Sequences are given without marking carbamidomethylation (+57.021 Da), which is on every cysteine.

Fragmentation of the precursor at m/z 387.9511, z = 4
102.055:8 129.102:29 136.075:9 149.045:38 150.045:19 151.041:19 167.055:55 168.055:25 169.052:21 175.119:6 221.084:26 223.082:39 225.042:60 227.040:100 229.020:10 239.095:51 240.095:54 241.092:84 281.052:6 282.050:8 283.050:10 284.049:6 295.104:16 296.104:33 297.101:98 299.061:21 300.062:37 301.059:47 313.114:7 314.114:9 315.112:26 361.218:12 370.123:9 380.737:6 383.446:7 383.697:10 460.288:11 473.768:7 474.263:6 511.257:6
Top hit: QCKGEGETAKVSVR (prob. 90%)
Mods: only the fixed ones; Calculated mass: 1547.7726 Da; Error: +1.7 ppm; Intensity explained: 6%; Order taken from the database: Q1-E5, G6-E7, T8-K10, S12-V13
Annotation: 102.055 [Imm-E], 175.119 [y1], 361.218 [y3], 380.737 [y7^2], 383.446 [prec-18^4], 383.697 [prec-17^4], 460.288 [y4], 473.768 [y9^2]

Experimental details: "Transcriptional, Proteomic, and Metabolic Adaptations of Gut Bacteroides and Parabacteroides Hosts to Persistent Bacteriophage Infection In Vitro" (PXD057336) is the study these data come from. Peptides were produced with trypsin as the protease. Acquired on Orbitrap Exploris 480 with HCD.